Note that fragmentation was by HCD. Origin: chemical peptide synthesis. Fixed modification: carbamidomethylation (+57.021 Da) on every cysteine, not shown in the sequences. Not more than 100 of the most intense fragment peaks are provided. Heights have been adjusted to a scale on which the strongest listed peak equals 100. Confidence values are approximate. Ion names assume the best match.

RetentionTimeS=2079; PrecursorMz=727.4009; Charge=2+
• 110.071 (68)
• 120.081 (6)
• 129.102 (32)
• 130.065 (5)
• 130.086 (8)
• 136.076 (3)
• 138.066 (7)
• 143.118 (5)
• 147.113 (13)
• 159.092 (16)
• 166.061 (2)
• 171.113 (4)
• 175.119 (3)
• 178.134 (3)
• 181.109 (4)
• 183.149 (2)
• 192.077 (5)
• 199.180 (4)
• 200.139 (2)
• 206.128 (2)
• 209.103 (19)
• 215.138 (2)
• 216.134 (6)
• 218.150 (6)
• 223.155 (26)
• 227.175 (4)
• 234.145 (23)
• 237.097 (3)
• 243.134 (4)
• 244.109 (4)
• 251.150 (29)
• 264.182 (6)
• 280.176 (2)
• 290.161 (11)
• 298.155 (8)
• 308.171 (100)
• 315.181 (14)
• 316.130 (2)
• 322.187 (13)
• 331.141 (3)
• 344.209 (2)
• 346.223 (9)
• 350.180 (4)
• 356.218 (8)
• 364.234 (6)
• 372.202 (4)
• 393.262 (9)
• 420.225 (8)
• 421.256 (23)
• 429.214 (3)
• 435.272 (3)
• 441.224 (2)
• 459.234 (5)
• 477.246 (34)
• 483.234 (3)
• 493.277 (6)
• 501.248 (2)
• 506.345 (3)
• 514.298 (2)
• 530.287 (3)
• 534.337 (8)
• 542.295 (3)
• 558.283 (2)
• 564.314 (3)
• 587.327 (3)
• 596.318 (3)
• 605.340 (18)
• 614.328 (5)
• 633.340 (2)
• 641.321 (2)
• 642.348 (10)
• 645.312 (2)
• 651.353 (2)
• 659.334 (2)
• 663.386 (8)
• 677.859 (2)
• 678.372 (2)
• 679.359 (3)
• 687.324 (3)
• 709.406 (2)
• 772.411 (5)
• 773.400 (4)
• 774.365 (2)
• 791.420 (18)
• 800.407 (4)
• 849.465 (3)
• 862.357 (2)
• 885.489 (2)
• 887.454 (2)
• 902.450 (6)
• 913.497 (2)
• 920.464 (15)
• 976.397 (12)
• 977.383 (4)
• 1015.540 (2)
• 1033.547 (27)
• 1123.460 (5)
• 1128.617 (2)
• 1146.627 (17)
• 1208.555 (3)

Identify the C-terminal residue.
Residue: lysine (K).

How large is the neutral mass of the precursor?
The expression (m/z − 1.00728) × 2 evaluates to 1452.787 Da.

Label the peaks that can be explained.
- y1 +K, 147.11
- y2 +S, 234.15
- y3 +W, 420.23
- y4 +G, 477.25
- y5 +K, 605.34
- y6 +W, 791.42
- y7 +E, 920.46
- y8 +I, 1033.55
- y9 +L, 1146.63
- y10^2 +H, 642.35
- b2 +VA, 171.11
- b3 +H, 308.17
- b4 +L, 421.26
- b5 +I, 534.34
- b6 +E, 663.39
- b7 +W, 849.47
- y1-H2O, 129.10
- y1-NH3, 130.09
- y2-H2O, 216.13
- y4-H2O, 459.23
- y5-H2O, 587.33
- y7-H2O, 902.45
- y8-H2O, 1015.54
- y9-H2O, 1128.62
- y10-H2O^2, 633.34
- b3-H2O, 290.16
- a2, 143.12
- a3, 280.18
- a4, 393.26
- a5, 506.35
- int. AH-CO, 181.11
- int. LI-CO, 199.18
- int. AH, 209.10
- int. IE-CO, 215.14
- int. HL-CO, 223.16
- int. LI, 227.18
- int. IE, 243.13
- int. GW, 244.11
- int. HL, 251.15
- int. WK, 315.18
- int. EW, 316.13
- int. AHL, 322.19
- int. GWS, 331.14
- int. LIE, 356.22
- int. HLI, 364.23
- int. WKG, 372.20
- int. IEW, 429.21
- int. AHLI, 435.27
- int. HLIE, 493.28
- int. EWKG, 501.25
- int. LIEW, 542.30
- int. WKGW, 558.28
- imm(H), 110.07
- imm(W), 159.09

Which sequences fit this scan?
VAHLIEWKGWSK [99%]

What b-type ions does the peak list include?
b2, b3, b4, b5, b6 and b7.

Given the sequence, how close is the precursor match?
That is an error of -0.4 ppm, since the calculated m/z is 727.4012.